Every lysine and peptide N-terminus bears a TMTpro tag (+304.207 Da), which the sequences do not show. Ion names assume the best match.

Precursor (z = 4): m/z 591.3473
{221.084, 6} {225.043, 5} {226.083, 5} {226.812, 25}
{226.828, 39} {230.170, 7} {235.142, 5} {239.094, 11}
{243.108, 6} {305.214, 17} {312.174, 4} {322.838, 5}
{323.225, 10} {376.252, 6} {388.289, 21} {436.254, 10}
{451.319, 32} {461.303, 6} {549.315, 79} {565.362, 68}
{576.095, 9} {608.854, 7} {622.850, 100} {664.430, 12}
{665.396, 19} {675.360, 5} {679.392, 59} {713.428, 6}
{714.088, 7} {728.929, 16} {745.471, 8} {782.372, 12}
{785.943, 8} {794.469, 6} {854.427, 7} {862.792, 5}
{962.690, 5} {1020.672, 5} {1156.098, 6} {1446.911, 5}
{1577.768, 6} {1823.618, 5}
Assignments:
243.11	int(NQ)
305.21	tag ion
436.25	b1
451.32	y1
549.32	b5++
565.36	y2
622.85	b6++
664.43	y3
679.39	b7++
728.93	b8++
785.94	b9++
Call: MGKGDFIVNQVNK, probability 99%
PTMs: only the fixed ones; Calculated monoisotopic mass: 2361.3660 Da; Precursor mass error: -2.5 ppm; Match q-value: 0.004; Residues whose order the peaks leave open: G2-D5

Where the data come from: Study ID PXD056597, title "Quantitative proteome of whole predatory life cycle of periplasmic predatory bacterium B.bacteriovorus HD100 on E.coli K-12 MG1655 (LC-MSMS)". Derived from Bdellovibrio bacteriovorus HD100. Recorded for this sample: strain: HD100 and K-12 MG1655; material: cell pellet; genotype: wild type; medium: Ca/HEPES buffer. Proteins were proteolysed with trypsin. Instrument for these spectra: Orbitrap Fusion Lumos.